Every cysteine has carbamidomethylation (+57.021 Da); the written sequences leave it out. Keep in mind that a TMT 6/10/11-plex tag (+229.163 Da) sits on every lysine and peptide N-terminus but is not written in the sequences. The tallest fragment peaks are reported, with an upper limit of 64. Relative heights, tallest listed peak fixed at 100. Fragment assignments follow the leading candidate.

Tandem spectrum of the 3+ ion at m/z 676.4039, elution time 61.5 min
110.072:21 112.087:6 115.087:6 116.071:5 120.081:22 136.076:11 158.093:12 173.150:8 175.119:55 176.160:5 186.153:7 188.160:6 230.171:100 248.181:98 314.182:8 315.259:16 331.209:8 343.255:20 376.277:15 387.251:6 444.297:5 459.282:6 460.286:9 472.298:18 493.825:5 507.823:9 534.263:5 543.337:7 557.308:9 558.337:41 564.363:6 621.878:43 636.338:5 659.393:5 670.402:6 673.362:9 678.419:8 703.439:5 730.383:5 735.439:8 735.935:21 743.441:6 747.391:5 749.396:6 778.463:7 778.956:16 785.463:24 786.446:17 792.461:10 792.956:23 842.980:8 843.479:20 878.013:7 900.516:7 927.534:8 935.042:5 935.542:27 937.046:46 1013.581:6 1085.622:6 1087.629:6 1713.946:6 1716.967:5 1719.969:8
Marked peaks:
112.09 → imm(R-NH3)
158.09 → y1-NH3
175.12 → y1
230.17 → tag ion
314.18 → y3-NH3
315.26 → a1
331.21 → y3
343.26 → b1
444.30 → y4
472.30 → b2
507.82 → b6^2
543.34 → b3
558.34 → y5
564.36 → b7^2
621.88 → b8^2
670.40 → prec-H2O^3
678.42 → b9^2
735.44 → b10^2
778.46 → y13^2
785.46 → y7
792.46 → b11^2
842.98 → y14^2
1013.58 → y9
ID: IEAGGKLDLNNIGVR [very high, 99%]
Modified residues: only the fixed ones
Elemental formula: C83[13C]8H157N23[15N]2O26
Calculated mass: 2026.1941 Da
Mass error: -2.1 ppm
Share of listed intensity explained: 45%
Cleavages seen: 11 of 14
Taxon: Synechococcus elongatus

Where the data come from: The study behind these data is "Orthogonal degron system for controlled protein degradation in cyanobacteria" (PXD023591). Sample origin: Synechococcus elongatus PCC 7942 = FACHB-805. Sample details: strain: PCC 7942; method: TMT labelling, nanoLC-MS/MS Q Exactive HF-X, HCD DDA; mixed conditions: uninduced, 2 h induced, 4 h induced degron system (3 replicates each). Proteins were proteolysed with trypsin.